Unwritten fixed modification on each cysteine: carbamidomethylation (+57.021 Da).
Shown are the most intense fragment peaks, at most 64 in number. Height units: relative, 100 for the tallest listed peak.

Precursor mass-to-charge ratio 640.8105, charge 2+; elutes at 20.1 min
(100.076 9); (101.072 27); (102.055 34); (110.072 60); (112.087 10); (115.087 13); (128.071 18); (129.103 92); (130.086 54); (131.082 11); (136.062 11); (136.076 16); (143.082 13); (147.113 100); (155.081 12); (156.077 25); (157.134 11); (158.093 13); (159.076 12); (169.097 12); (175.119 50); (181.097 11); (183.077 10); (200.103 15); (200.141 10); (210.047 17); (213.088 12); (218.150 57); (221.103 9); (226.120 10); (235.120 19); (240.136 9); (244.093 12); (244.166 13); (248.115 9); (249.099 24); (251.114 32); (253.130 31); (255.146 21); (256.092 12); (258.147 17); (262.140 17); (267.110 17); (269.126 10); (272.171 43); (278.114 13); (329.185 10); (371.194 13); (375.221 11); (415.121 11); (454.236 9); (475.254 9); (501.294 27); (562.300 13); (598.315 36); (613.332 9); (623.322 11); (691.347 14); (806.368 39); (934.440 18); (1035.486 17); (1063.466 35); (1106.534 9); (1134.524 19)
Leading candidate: RLYEEDQEAK
Match confidence: 99%
Modifications: none
Bonds covered: 6 of 9
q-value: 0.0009
Protein match: Putative tRNA (cytidine(32)/guanosine(34)-2'-O)-methyltransferase (R74.7, Q22031)
Residues: 62-71
Species: Caenorhabditis elegans
Measured neutral mass: 1279.606 Da
Ions assigned:
* 147.113 = y1
* 218.150 = y2
* 475.254 = y4
* 562.300 = b4
* 691.347 = b5
* 806.368 = b6
* 934.440 = b7
* 1063.466 = b8
* 1134.524 = b9
* 129.103 = y1-H2O
* 130.086 = y1-NH3
* 200.141 = y2-H2O
* 329.185 = y3-H2O
* 101.072 = Q immonium
* 102.055 = E immonium
* 112.087 = R-NH3 immonium
* 136.076 = Y immonium

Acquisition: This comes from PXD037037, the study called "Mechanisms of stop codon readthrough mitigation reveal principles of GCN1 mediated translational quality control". Organisms in this study: Caenorhabditis elegans and Homo sapiens. enzyme=trypsin. Fragmentation by HCD; spectra measured on Q Exactive HF.